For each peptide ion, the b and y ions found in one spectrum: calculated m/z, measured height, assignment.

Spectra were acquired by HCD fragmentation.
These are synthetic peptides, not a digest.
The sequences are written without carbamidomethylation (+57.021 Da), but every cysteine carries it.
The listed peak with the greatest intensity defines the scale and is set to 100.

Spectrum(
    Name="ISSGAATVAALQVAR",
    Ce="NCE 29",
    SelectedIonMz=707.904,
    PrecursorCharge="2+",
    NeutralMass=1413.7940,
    peak_mz=[728.441, 928.557, 999.595, 827.510, 657.404, 586.367, 473.283, 1214.685, 201.123, 1127.653, 416.214, 487.251, 1070.632, 345.224, 246.156, 1301.717, 175.119, 588.299, 651.362, 687.367, 345.177, 758.404, 607.846, 829.441],
    RelativeIntensity=[100, 67, 50, 49, 41, 20, 17, 16, 14, 13, 10, 10, 10, 9, 8, 8, 7, 4, 4, 4, 3, 2, 1, 1],
    annotation=["y7", "y9", "y10", "y8", "y6", "y5", "y4", "y13", "b2", "y12", "b5", "b6", "y11", "y3", "y2", "y14", "y1", "b7", "y14(2+)", "b8", "b4", "b9", "y13(2+)", "b10"]
)

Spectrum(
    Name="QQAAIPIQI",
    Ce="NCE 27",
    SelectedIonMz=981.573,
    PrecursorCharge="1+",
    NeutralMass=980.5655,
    peak_mz=[470.297, 512.283, 399.199, 260.160, 257.124, 583.381, 328.162, 850.478, 722.420],
    RelativeIntensity=[100, 37, 33, 22, 13, 10, 8, 8, 6],
    annotation=["y4", "b5", "b4", "y2", "b2", "y5", "b3", "b8", "b7"]
)

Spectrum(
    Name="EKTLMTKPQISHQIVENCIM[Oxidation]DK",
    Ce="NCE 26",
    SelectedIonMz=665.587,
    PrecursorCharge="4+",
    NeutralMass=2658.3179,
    peak_mz=[801.401, 1024.444, 925.375, 508.273, 914.440, 767.718, 761.906, 545.968, 697.877, 796.333, 730.023, 147.113, 258.145, 578.991, 359.193, 409.175, 609.962, 622.005, 686.343, 465.260, 465.587, 682.290, 1137.528, 522.259, 633.297, 818.448, 801.884, 1029.011],
    RelativeIntensity=[100, 66, 61, 47, 34, 32, 29, 26, 26, 24, 21, 18, 18, 16, 13, 13, 13, 13, 13, 11, 11, 11, 11, 8, 8, 8, 5, 5],
    annotation=["y20(3+)", "y8", "y7", "b13(3+)", "y15(2+)", "y19(3+)", "b13(2+)", "b14(3+)", "b12(2+)", "y6", "y18(3+)", "y1", "b2", "b15(3+)", "b3", "y3", "y15(3+)", "b16(3+)", "y17(3+)", "b8(2+)", "b12(3+)", "y5", "y9", "y4", "y10(2+)", "b14(2+)", "y13(2+)", "y17(2+)"]
)

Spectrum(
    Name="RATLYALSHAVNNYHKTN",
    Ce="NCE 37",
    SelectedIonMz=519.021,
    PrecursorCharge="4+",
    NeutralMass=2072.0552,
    peak_mz=[442.277, 676.378, 605.341, 542.799, 329.193, 499.262, 133.061, 507.280, 362.203, 876.494, 649.354, 789.462, 592.333, 599.292, 706.376, 250.135, 1060.517, 228.146, 530.762, 642.808, 890.411, 989.480, 331.666, 399.863, 734.868, 234.108, 662.326, 776.369, 338.692, 428.874, 445.709, 495.244, 787.907, 167.092, 303.174, 438.751, 613.992, 816.400, 1013.553],
    RelativeIntensity=[100, 74, 64, 36, 35, 29, 27, 27, 26, 25, 20, 17, 13, 9, 8, 7, 7, 6, 6, 6, 6, 6, 5, 5, 5, 4, 4, 4, 3, 3, 3, 3, 3, 2, 2, 2, 2, 2, 2],
    annotation=["b4", "b6", "b5", "b10(2+)", "b3", "y4", "y1", "b9(2+)", "y3", "b8", "b12(2+)", "b7", "b11(2+)", "y10(2+)", "b13(2+)", "y4(2+)", "y9", "b2", "y9(2+)", "y11(2+)", "y7", "y8", "y5(2+)", "y10(3+)", "y13(2+)", "y2", "y5", "y6", "b6(2+)", "y11(3+)", "y7(2+)", "y8(2+)", "b14(2+)", "y4(3+)", "b5(2+)", "b8(2+)", "b16(3+)", "y14(2+)", "b9"]
)

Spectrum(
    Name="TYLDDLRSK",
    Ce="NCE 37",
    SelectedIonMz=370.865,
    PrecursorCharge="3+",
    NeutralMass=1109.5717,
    peak_mz=[503.330, 733.384, 618.357, 390.246, 252.169, 234.145, 846.468, 309.682, 147.113, 265.118, 367.196, 423.738],
    RelativeIntensity=[100, 68, 43, 14, 12, 11, 11, 5, 4, 4, 2, 2],
    annotation=["y4", "y6", "y5", "y3", "y4(2+)", "y2", "y7", "y5(2+)", "y1", "b2", "y6(2+)", "y7(2+)"]
)

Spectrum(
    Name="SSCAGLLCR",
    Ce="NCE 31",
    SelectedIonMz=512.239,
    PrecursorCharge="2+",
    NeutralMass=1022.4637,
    peak_mz=[618.339, 689.376, 849.407, 448.234, 561.318, 335.150, 425.207, 175.071, 175.119, 335.102, 406.139, 936.439, 463.161, 468.723],
    RelativeIntensity=[100, 80, 32, 27, 14, 13, 10, 9, 8, 8, 2, 2, 1, 1],
    annotation=["y5", "y6", "y7", "y3", "y4", "y2", "y7(2+)", "b2", "y1", "b3", "b4", "y8", "b5", "y8(2+)"]
)

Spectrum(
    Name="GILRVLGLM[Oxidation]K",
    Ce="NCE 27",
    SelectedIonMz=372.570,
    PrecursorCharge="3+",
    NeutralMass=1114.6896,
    peak_mz=[473.299, 652.450, 539.366, 464.254, 171.113, 147.113, 294.148, 440.298, 416.757, 270.187, 220.653, 577.338, 407.232, 676.406, 326.729, 709.472],
    RelativeIntensity=[100, 21, 17, 16, 12, 9, 9, 9, 7, 5, 3, 3, 2, 2, 1, 1],
    annotation=["y8(2+)", "b6", "b5", "y4", "b2", "y1", "y2", "b4", "y7(2+)", "b5(2+)", "b4(2+)", "y5", "y3", "y6", "b6(2+)", "b7"]
)

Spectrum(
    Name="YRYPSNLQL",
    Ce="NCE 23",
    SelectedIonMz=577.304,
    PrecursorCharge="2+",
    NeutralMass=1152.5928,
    peak_mz=[894.447, 511.756, 447.727, 781.363, 260.160, 1022.505, 483.235, 320.172, 132.102, 391.185, 667.320, 834.436, 671.372, 373.245, 580.288],
    RelativeIntensity=[100, 93, 75, 68, 33, 26, 14, 12, 11, 11, 9, 9, 7, 5, 2],
    annotation=["b7", "b8(2+)", "b7(2+)", "b6", "y2", "b8", "b3", "b2", "y1", "b6(2+)", "b5", "y7", "y6", "y3", "b4"]
)

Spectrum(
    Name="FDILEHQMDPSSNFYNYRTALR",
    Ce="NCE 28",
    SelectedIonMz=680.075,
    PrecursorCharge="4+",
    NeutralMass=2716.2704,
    peak_mz=[794.897, 819.066, 263.103, 530.267, 702.855, 746.371, 781.371, 857.408, 852.410, 700.662, 659.339, 1129.498, 981.960, 376.187, 175.119, 528.783, 602.317, 883.431, 917.931, 565.253, 743.676, 1050.489, 442.219, 618.313, 893.495, 1014.471, 489.271],
    RelativeIntensity=[100, 33, 30, 26, 26, 26, 24, 24, 17, 16, 13, 12, 10, 9, 7, 7, 7, 7, 7, 6, 4, 3, 2, 2, 2, 2, 1],
    annotation=["y13(2+)", "y20(3+)", "b2", "y13(3+)", "y11(2+)", "y12(2+)", "y19(3+)", "y21(3+)", "y14(2+)", "y17(3+)", "y10(2+)", "b9", "y16(2+)", "b3", "y1", "y8(2+)", "y9(2+)", "b7", "y15(2+)", "b9(2+)", "y18(3+)", "y17(2+)", "b7(2+)", "b5", "y7", "b8", "b4"]
)

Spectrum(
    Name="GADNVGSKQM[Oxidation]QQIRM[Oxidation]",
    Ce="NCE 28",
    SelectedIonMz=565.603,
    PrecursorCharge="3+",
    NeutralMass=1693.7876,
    peak_mz=[619.803, 669.337, 783.872, 726.358, 591.292, 457.204, 166.053, 547.776, 129.066, 429.209, 244.093, 322.154, 358.136, 691.356, 435.238, 563.297, 966.450, 838.391],
    RelativeIntensity=[100, 16, 12, 9, 8, 7, 5, 5, 4, 4, 3, 3, 3, 3, 2, 2, 2, 1],
    annotation=["y10(2+)", "y11(2+)", "y13(2+)", "y12(2+)", "y9(2+)", "b5", "y1", "y8(2+)", "b2", "b9(2+)", "b3", "y2", "b4", "y5", "y3", "y4", "y7", "y6"]
)

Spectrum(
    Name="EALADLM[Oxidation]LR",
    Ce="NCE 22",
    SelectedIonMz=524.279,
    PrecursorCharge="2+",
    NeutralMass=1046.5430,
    peak_mz=[663.349, 734.387, 424.239, 548.323, 847.471, 201.087, 435.238, 314.171, 288.203, 367.697, 175.119, 385.208, 459.758, 500.235],
    RelativeIntensity=[100, 91, 45, 41, 32, 28, 22, 18, 13, 12, 9, 7, 5, 2],
    annotation=["y5", "y6", "y7(2+)", "y4", "y7", "b2", "y3", "b3", "y2", "y6(2+)", "y1", "b4", "y8(2+)", "b5"]
)

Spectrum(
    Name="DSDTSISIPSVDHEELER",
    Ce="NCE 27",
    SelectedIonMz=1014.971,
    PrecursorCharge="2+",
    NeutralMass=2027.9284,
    peak_mz=[1210.570, 1410.686, 605.789, 1323.654, 812.390, 706.289, 856.429, 419.141, 506.173, 705.847, 927.417, 1523.770, 546.288, 619.257, 762.389, 819.373, 175.119, 318.093, 957.458],
    RelativeIntensity=[100, 26, 7, 7, 6, 5, 5, 4, 4, 4, 4, 4, 3, 3, 3, 3, 2, 2, 2],
    annotation=["y10", "y12", "y10(2+)", "y11", "y6", "b7", "y15(2+)", "b4", "b5", "y12(2+)", "y7", "y13", "y4", "b6", "y13(2+)", "b8", "y1", "b3", "y17(2+)"]
)